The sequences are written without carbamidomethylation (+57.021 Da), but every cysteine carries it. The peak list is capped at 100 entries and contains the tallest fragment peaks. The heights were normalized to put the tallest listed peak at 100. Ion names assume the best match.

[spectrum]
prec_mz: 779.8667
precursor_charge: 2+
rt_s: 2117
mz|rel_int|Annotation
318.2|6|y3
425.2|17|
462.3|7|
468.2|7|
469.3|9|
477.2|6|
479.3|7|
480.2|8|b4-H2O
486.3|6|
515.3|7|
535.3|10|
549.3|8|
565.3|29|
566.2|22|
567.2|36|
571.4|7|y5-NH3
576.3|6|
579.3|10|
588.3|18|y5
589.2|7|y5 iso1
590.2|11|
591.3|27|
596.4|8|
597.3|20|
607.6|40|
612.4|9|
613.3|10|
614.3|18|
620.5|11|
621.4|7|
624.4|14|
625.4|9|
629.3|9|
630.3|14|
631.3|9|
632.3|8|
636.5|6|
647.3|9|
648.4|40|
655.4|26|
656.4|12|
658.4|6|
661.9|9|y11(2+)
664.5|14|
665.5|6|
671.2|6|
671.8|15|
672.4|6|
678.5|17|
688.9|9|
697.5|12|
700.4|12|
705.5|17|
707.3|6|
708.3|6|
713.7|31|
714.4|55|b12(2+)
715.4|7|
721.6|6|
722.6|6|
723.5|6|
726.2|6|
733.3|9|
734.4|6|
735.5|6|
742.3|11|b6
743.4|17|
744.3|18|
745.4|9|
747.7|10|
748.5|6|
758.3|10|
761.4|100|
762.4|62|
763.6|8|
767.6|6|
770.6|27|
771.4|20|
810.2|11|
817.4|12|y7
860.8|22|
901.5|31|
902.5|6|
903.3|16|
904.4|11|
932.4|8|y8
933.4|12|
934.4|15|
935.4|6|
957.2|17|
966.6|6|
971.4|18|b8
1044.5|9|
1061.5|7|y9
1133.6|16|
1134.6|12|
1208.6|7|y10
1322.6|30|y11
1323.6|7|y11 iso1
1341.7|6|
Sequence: HVNFEDNDNRSVL
Certainty: very strong, 99%
Modified residues: none
Molecular formula: C65H99N21O24
Monoisotopic mass: 1557.7172 Da
Precursor mass error: +1.1 ppm
Matched intensity: 15%
Cleavages seen: 8 of 12
Protein match: Carbonic anhydrase 1 (CA1, P00915)
Location: 68-80
Neutral mass: 1557.719 Da

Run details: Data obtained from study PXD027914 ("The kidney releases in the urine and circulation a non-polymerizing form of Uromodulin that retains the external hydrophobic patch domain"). Organism: Homo sapiens. Recorded for this sample: method: Orbitrap Fusion Lumos, chymotrypsin digest, CID. The protease here was chymotrypsin. MS2 fragmentation method: CID. MS2 resolution: low (0.5 m/z tolerance).